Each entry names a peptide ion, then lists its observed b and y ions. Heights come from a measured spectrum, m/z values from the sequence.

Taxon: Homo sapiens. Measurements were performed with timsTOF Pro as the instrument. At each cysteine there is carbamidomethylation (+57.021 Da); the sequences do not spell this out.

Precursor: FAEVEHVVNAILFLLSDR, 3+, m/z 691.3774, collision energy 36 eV
490.262 999 y4
548.775 873 b10^2
603.346 446 y5
863.499 546 y7
1025.505 553 b9

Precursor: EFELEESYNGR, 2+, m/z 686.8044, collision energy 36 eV
406.161 478 b3
509.247 500 y4
596.279 335 y5
725.321 999 y6
854.364 582 y7
967.448 132 y8
1096.491 467 y9

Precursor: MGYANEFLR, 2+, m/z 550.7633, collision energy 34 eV
435.271 774 y3
564.314 612 y4
678.357 999 y5
749.394 967 y6
969.479 924 y8

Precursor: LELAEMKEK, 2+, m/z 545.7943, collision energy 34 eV
356.218 999 b3
404.250 599 y3
535.291 695 y4
664.333 851 y5
735.371 739 y6
848.455 182 y7
977.497 617 y8

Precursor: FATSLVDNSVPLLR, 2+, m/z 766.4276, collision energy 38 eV
407.193 430 b4
498.340 930 y4
520.277 776 b5
597.408 407 y5
619.345 384 b6
684.440 553 y6
734.372 692 b7
798.483 522 y7
913.510 999 y8
1012.579 838 y9
1125.663 522 y10
1212.695 323 y11

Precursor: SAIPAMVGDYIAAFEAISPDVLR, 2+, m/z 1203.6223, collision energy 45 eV
571.291 292 b6
599.351 999 y5
670.359 784 b7
686.383 584 y6
870.504 768 y8
1118.555 876 b11
1217.652 569 y11
1260.629 676 b13
1288.690 323 y12

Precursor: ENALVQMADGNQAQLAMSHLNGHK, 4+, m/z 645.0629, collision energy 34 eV
315.130 999 b3
341.193 410 y3
353.193 453 y6^2
428.214 341 b4
455.236 652 y4
497.748 714 y9^2
527.282 335 b5
554.290 769 y10^2
568.320 490 y5
653.838 875 y12^2
655.341 112 b6
705.379 521 y6
786.381 205 b7
792.411 596 y7
896.431 254 y17^2
923.452 316 y8
961.952 496 y18^2
994.489 472 y9
1107.573 366 y10
1342.606 484 b13

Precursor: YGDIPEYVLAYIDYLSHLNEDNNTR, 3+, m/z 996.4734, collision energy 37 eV
336.119 999 b3
449.203 623 b4
600.274 735 y10^2
619.279 496 y5
675.298 328 b6
838.362 360 b7
862.365 104 y7
937.430 312 b8
969.453 519 y16^2
1025.995 599 y17^2
1063.528 576 b18^2
1157.061 488 y19^2
1221.582 488 y20^2
1270.109 735 y21^2